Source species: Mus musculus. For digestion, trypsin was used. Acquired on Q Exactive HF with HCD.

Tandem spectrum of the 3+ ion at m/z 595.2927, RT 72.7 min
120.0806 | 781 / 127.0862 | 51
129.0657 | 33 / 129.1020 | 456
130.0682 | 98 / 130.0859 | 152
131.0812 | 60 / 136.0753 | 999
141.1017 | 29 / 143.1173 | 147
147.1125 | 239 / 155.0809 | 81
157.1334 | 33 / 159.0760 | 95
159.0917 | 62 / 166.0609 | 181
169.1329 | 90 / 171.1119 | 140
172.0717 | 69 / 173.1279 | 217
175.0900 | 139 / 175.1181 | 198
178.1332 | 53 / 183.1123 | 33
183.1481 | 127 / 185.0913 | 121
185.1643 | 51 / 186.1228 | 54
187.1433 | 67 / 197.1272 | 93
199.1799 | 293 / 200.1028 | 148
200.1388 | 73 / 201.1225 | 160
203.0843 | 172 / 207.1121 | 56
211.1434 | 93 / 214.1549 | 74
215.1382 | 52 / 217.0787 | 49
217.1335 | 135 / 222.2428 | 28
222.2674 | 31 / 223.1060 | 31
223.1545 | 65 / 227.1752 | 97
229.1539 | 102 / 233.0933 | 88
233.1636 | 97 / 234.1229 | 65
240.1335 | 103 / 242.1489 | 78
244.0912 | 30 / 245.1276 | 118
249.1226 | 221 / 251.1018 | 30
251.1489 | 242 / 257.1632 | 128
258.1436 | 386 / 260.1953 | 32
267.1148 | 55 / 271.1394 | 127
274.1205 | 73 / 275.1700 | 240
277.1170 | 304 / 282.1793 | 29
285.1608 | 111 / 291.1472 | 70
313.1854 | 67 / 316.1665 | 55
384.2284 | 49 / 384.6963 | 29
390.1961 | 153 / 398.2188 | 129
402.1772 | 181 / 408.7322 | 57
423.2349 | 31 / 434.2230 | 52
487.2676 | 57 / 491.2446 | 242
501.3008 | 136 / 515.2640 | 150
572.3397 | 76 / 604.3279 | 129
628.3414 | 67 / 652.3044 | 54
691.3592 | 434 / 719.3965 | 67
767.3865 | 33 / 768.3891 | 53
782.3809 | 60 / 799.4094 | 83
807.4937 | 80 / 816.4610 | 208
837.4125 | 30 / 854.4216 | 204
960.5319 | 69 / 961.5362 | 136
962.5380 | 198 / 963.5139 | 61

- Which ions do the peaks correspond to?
  y1 = 147.1125, y2 = 275.1700, y3 = 390.1961, y4 = 491.2446, y5 = 604.3279, y6 = 691.3592, y7 = 854.4216, b2 = 203.0843, b3 = 274.1205, b4 = 402.1772, b5 = 515.2640, b6 = 628.3414, b8 = 799.4094, y1-H2O = 129.1020, y1-NH3 = 130.0859, y2-NH3 = 258.1436, b8-NH3 = 782.3809, a2 = 175.0900, a5 = 487.2676, internal AAQ = 271.1394, internal AQI = 313.1854, Y immonium = 136.0753

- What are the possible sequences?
  MAAQIIGNMYSLTDQK
Posterior probability: 99%

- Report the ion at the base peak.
  It is Y immonium at m/z 136.0753: the immonium ion of tyrosine.